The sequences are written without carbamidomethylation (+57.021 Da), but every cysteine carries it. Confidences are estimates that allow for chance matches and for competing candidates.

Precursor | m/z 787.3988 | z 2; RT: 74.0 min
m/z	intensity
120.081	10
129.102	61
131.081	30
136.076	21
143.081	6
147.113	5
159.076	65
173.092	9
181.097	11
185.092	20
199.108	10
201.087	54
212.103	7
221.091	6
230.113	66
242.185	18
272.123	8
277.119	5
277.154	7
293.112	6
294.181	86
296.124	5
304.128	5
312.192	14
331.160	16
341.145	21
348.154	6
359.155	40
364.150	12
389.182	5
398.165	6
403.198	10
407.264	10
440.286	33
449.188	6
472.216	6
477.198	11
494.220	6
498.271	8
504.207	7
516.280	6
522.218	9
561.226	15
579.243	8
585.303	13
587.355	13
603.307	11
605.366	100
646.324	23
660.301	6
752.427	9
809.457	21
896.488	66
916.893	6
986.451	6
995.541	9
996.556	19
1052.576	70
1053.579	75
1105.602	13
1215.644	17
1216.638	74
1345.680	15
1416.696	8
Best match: SAAEYGVSGFPTIKF
Confidence: firm, 99%
Close rivals: none found
Calculated monoisotopic mass: 1572.7824 Da | From protein: protein disulfide-isomerase (SMACR_02589, A0A8S8ZYZ5) | Taxon: Sordaria macrospora | Measured neutral mass: 1572.783 Da | Cleavage: one end was not made by the enzyme
Matched peaks:
* 605.37 = y5
* 294.18 = y2
* 1053.58 = y10 iso1
* 1052.58 = y10
* 230.11 = b3
* 896.49 = y8
* 159.08 = b2
* 201.09 = int AE
* 359.16 = b4
* 440.29 = int PTIK
* 131.08 = a2
* 136.08 = imm. Y
* 809.46 = y7
* 341.15 = b4-H2O
* 242.19 = int IK
* 1215.64 = y11
* 331.16 = a4
* 561.23 = b6-H2O
* 312.19 = int PTI
* 587.36 = y5-H2O
* 364.15 = int AEY
* 181.10 = int PT-H2O
* 120.08 = imm. F
* 199.11 = int PT
* 403.20 = int GFPT
* 407.26 = y3
* 522.22 = b5
* 173.09 = int AE-CO
* 752.43 = y6
* 579.24 = b6
* 272.12 = int AAE
* 212.10 = b3-H2O
* 504.21 = b5-H2O
* 277.15 = y2-NH3
* 660.30 = b7-H2O
* 494.22 = a5
* 143.08 = int AA
* 293.11 = int EY
* 221.09 = int YG
* 389.18 = int SGFP

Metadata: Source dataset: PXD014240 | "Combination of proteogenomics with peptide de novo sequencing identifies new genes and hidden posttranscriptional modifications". The specimen is from Sordaria macrospora. Experimental condition: strain: R19027 (wild type); genotype: wild type; genome: PRJNA391581; material: mycelium; time: 7 days; medium: BMM liquid medium; method: trypsin digestion, pH 8. The enzyme used for digestion was trypsin.